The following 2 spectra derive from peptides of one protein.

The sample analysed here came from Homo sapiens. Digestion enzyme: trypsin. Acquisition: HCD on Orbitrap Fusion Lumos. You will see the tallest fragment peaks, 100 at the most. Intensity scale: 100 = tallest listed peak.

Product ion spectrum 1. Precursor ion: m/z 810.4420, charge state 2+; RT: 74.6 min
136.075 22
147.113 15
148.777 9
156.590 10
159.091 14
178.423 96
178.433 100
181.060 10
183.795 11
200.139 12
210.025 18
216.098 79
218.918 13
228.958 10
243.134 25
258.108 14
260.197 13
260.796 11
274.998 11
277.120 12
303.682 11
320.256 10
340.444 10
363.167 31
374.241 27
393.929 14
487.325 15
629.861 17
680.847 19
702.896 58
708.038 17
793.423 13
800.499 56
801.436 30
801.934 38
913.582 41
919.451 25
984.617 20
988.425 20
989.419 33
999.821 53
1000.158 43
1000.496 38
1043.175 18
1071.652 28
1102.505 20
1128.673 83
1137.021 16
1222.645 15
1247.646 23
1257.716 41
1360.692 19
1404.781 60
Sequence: SQFEGSALGKQLNLK
Certainty: 99%
Peak assignments:
ion	m/z
y_1	147.11
b_2	216.10
y_2	260.20
int(FE)	277.12
b_3	363.17
y_3	374.24
y_4	487.33
b_13(2+)	680.85
y_13(2+)	702.90
y_7	800.50
precursor-H2O(2+)	801.44
precursor-NH3(2+)	801.93
y_8	913.58
y_9	984.62
y_10	1071.65
y_11	1128.67
y_12	1257.72
b_13	1360.69
y_13	1404.78

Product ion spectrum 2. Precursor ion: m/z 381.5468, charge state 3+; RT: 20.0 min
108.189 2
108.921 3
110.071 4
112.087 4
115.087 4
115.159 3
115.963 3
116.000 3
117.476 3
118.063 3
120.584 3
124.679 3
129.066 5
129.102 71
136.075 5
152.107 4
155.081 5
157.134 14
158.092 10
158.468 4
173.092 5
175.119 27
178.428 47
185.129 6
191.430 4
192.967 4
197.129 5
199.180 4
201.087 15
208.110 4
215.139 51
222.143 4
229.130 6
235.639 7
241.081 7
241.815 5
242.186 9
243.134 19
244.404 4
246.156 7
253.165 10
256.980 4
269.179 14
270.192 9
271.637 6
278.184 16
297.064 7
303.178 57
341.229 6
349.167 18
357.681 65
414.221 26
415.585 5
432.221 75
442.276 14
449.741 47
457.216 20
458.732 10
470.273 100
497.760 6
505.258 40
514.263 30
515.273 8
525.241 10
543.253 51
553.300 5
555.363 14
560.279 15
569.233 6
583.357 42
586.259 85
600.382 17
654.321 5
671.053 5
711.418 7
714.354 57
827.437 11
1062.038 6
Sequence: LRAELQEGAR
Certainty: 99%
Peak assignments:
ion	m/z
R-NH3 immonium	112.09
y_1-NH3	158.09
y_1	175.12
y_2-NH3	229.13
b_4(2+)	235.64
y_2	246.16
b_2-NH3	253.17
b_2	270.19
y_5-H2O(2+)	271.64
y_3	303.18
b_3	341.23
y_4	432.22
a_4	442.28
b_4	470.27
y_9(2+)	515.27
y_5-NH3	543.25
a_5	555.36
y_5	560.28
b_5	583.36
b_6	711.42

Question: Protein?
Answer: Apolipoprotein A-I (APOA1, P02647).

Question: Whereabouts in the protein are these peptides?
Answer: SQFEGSALGKQLNLK (55-69), LRAELQEGAR (146-155).

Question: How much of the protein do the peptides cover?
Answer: Covered residues: 25/267 (9%).